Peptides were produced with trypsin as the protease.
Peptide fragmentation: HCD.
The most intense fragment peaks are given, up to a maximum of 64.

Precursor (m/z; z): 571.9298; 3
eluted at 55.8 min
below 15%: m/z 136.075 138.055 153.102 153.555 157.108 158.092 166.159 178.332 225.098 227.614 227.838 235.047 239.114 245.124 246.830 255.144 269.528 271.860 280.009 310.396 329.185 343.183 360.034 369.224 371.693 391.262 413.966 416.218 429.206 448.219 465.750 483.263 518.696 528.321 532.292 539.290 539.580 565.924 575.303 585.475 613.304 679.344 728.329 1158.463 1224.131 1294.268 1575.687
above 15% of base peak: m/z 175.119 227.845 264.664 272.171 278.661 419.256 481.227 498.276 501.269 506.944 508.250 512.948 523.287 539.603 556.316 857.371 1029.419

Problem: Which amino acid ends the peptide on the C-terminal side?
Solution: Arginine [R].

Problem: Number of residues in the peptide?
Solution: 12 amino acid residues.

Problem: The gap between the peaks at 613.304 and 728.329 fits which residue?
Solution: That is a gap of 115.025, so it matches aspartate (D) (residue mass 115.027).

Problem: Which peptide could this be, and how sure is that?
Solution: {"[TMTpro]-NHEGDEDDSHVR": 0.99}

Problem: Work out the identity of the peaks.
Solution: 157.108 = y(1)-18 | 158.092 = y(1)-17 | 175.119 = y(1) | 278.661 = b(2)^2 | 343.183 = b(3)^2 | 371.693 = b(4)^2 | 391.262 = a(1) | 419.256 = b(1) | 429.206 = b(5)^2 | 498.276 = y(4) | 528.321 = a(2) | 539.290 = b(2)-17 | 556.316 = b(2) | 565.924 = parent-18^3 | 613.304 = y(5) | 728.329 = y(6) | 857.371 = y(7) | 1029.419 = y(9) | 1158.463 = y(10)

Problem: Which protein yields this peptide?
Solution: E3 ubiquitin-protein ligase CHIP (STUB1, Q9UNE7), residues 183 to 194.

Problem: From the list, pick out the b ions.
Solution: b1, b2, b3, b4 and b5.